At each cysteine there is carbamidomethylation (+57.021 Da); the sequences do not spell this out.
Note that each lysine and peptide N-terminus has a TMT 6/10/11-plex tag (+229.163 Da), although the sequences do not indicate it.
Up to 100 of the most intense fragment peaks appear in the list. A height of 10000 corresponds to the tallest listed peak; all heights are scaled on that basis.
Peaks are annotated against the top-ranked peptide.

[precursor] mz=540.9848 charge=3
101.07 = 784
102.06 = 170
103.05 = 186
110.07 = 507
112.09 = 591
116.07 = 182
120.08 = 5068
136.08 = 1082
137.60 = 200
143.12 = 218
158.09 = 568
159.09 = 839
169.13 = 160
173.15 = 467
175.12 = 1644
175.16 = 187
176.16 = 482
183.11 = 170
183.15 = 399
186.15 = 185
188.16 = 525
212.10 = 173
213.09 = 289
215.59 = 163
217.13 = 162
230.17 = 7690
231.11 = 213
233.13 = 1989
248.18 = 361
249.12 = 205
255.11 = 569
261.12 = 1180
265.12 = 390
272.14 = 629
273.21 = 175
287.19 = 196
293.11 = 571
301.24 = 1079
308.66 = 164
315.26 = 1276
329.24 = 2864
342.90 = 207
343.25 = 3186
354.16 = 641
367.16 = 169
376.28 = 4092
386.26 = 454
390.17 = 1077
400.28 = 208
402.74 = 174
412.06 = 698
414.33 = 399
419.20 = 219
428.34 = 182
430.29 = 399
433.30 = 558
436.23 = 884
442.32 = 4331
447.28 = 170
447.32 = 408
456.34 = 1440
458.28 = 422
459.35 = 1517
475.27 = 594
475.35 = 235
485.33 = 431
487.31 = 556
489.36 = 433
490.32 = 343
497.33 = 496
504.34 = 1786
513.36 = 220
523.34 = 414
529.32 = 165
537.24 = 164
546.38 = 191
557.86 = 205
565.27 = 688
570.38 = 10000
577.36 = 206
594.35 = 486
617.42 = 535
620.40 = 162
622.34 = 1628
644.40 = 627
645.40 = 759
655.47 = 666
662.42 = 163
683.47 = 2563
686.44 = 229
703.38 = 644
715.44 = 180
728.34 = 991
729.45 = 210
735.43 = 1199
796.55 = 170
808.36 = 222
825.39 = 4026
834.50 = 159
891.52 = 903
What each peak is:
ion	m/z
y1	175.12
y3	436.23
y4	565.27
y5	728.34
y6	825.39
b1	329.24
b2	442.32
b3	570.38
b4	683.47
b5	796.55
y1-NH3	158.09
y2-NH3	272.14
y3-NH3	419.20
y6-NH3	808.36
a1	301.24
a2	414.33
a4	655.47
int. PY-CO	233.13
int. PY	261.12
int. YE-CO	265.12
int. YE	293.11
int. PYE	390.17
int. PYEF	537.24
immonium Q	101.07
immonium E	102.06
immonium R-NH3	112.09
immonium F	120.08
immonium Y	136.08
tag ion	230.17
Putative peptide: VLQIIPYEFNR
Match confidence: near certain
Elemental formula: C74[13C]4H122N17[15N]O19
Precursor error: +5.4 ppm
Explained intensity: 58%
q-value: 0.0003
Residues whose order the peaks leave open: F9-N10

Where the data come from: This one is from Mus musculus. The proteins underwent trypsin digestion. The instrument in this experiment was Q Exactive HF.